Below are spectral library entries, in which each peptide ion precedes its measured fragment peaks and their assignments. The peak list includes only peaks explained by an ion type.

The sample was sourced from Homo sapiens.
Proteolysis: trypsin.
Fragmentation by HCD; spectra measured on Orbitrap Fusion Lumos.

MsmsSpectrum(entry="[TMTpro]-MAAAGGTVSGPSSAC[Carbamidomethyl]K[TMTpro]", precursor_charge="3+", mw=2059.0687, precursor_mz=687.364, ms2={141.0657: (2, "int(GT-18)"), 155.0814: (5, "int(GP)"), 157.0970: (10, "int(PS-28)"), 159.0762: (2, "int(GT)"), 167.0813: (6, "int(PS-18)"), 185.0918: (8, "int(PS)"), 187.1072: (3, "int(VS)"), 198.0869: (14, "int(GGT-18)"), 216.0977: (3, "int(GGT)"), 224.1026: (6, "int(SGP-18)"), 226.1182: (4, "int(VSG-18)"), 242.1132: (8, "int(SGP)"), 244.1289: (2, "int(VSG)"), 254.1133: (8, "int(PSS-18)"), 272.1238: (4, "int(PSS)"), 305.2142: (7, "tag ion"), 306.1788: (11, "y2^2+"), 329.1452: (5, "int(SGPS)"), 343.1617: (3, "int(PSSA)"), 376.2082: (4, "y4-18^2+"), 408.2596: (4, "a1"), 436.2549: (16, "b1"), 451.3200: (49, "y1"), 477.2560: (33, "y6^2+"), 505.7668: (10, "y7^2+"), 507.2921: (20, "b2"), 549.2822: (2, "y8^2+"), 550.3336: (3, "a3"), 578.3293: (52, "b3"), 594.3221: (3, "y2-17"), 611.3508: (100, "y2"), 621.3720: (3, "a4"), 649.3663: (49, "b4"), 682.3877: (51, "y3"), 706.3881: (23, "b5"), 751.4093: (4, "y4-18"), 763.4093: (37, "b6"), 769.4199: (41, "y4"), 836.4613: (10, "a7"), 838.4421: (3, "y5-18"), 846.4462: (47, "b7-18"), 856.4518: (20, "y5"), 864.4570: (58, "b7"), 935.5286: (5, "a8"), 945.5148: (15, "b8-18"), 953.5043: (38, "y6"), 963.5252: (23, "b8"), 1010.5262: (21, "y7"), 1022.5627: (3, "a9"), 1032.5458: (7, "b9-18"), 1050.5570: (27, "b9"), 1079.5490: (5, "y8-18"), 1089.5681: (13, "b10-18"), 1097.5575: (29, "y8"), 1107.5784: (22, "b10"), 1196.6283: (2, "y9")})
Confidence: very strong

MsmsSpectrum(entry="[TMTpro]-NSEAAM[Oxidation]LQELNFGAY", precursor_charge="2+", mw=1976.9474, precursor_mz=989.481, ms2={120.0808: (9, "F immonium"), 136.0757: (4, "Y immonium"), 182.0810: (10, "y1"), 253.1182: (10, "y2"), 276.1340: (12, "int(FGA)"), 305.2140: (6, "tag ion"), 319.1399: (19, "int(NFG)"), 339.1666: (6, "int(ELN-18)"), 357.1767: (5, "int(ELN)"), 371.1924: (18, "int(LQE)"), 375.2027: (6, "int(LNF)"), 389.1853: (6, "int(M[Oxidation]LQ)"), 390.1770: (5, "int(NFGA)"), 419.2571: (12, "b1"), 457.2080: (6, "y4"), 504.2446: (4, "int(ELNF)"), 506.2901: (6, "b2"), 518.2285: (5, "int(M[Oxidation]LQE)"), 635.3323: (29, "b3"), 678.3742: (5, "a4"), 706.3696: (50, "b4"), 749.4115: (7, "a5"), 759.3981: (5, "b5-18"), 777.4064: (79, "b5"), 860.4435: (26, "b6-64"), 906.4327: (4, "b6-18"), 924.4415: (100, "b6"), 973.5275: (20, "b7-64"), 1009.5301: (7, "a7"), 1037.5251: (56, "b7"), 1101.5869: (11, "b8-64"), 1137.5925: (6, "a8"), 1165.5834: (24, "b8"), 1230.6278: (14, "b9-64"), 1294.6262: (25, "b9"), 1343.7114: (6, "b10-64"), 1407.7089: (8, "b10"), 1457.7527: (6, "b11-64"), 1521.7546: (4, "b11")})
Confidence: very strong

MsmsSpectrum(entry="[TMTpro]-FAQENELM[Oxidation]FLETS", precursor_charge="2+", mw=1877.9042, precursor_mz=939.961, ms2={120.0808: (28, "F immonium"), 207.0973: (7, "y2"), 305.2142: (5, "tag ion"), 318.1292: (5, "y3-18"), 372.1584: (5, "int(ELM[Oxidation]-18)"), 373.1353: (4, "int(ENE)"), 390.1689: (4, "int(ELM[Oxidation])"), 390.2019: (4, "int(FLE)"), 408.1948: (17, "int(LM[Oxidation]F)"), 424.2876: (3, "a1"), 452.2828: (22, "b1"), 504.2122: (4, "int(NELM[Oxidation])"), 523.3199: (22, "b2"), 651.3785: (43, "b3"), 780.4209: (55, "b4"), 894.4637: (30, "b5"), 995.5107: (13, "a6"), 1005.4961: (4, "b6-18"), 1006.4810: (5, "b6-17"), 1023.5060: (100, "b6"), 1108.5957: (7, "a7"), 1118.5786: (8, "b7-18"), 1136.5901: (56, "b7"), 1219.6268: (13, "b8-64"), 1283.6255: (27, "b8"), 1366.6946: (5, "b9-64"), 1430.6936: (7, "b9")})
Confidence: very strong